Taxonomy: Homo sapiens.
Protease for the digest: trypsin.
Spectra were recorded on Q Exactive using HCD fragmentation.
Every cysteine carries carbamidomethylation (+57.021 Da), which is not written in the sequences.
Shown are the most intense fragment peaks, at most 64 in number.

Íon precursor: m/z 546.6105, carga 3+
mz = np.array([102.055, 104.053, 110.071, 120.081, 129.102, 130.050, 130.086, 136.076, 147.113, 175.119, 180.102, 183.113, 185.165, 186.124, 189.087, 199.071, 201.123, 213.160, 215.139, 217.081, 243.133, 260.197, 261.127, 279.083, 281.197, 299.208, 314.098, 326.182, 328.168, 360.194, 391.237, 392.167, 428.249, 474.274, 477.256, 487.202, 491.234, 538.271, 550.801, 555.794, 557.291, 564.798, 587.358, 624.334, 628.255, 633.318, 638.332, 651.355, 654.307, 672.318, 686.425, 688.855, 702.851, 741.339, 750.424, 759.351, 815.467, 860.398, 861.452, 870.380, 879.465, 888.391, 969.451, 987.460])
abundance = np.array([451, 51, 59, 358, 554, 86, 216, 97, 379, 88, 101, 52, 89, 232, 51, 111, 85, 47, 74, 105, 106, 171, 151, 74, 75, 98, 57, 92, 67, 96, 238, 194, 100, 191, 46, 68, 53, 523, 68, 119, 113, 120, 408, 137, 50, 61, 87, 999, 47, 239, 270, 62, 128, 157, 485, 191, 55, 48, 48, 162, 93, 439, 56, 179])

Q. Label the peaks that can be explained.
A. 147.11 [y1 +K], 260.20 [y2 +I], 391.24 [y3 +M], 538.27 [y4 +M(ox)], 651.36 [y5 +L], 326.18 [y5^2+], 750.42 [y6 +V], 879.47 [y7 +E], 186.12 [b2 +GK], 299.21 [b3 +I], 428.25 [b4 +E], 557.29 [b5 +E], 672.32 [b6 +D], 759.35 [b7 +S], 888.39 [b8 +E], 987.46 [b9 +V], 129.10 [y1-18], 130.09 [y1-17], 474.27 [y4-64], 261.13 [y4-17^2+], 587.36 [y5-64], 686.43 [y6-64], 815.47 [y7-64], 861.45 [y7-18], 281.20 [b3-18], 654.31 [b6-18], 741.34 [b7-18], 870.38 [b8-18], 969.45 [b9-18], 860.40 [a8], 185.17 [internal VL-28], 189.09 [internal SE-28], 199.07 [internal SE-18], 213.16 [internal VL], 215.14 [internal IE-28], 217.08 [internal SE], 243.13 [internal IE], 279.08 [internal M(ox)M], 360.19 [internal VLM(ox)], 392.17 [internal LM(ox)M], 487.20 [internal IEED], 491.23 [internal VLM(ox)M], 102.06 [imm. E], 104.05 [imm. M]

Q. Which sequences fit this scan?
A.
* GKIEEDSEVLM(ox)MIK - 0.98

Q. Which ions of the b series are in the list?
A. b2, b3, b4, b5, b6, b7, b8 and b9.

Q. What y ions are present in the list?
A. y1, y2, y3, y4, y5, y6 and y7.

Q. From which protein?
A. Protein CutA (CUTA, O60888), residues 111 to 124.

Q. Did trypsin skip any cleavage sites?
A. Yes: after K2 (1 in all).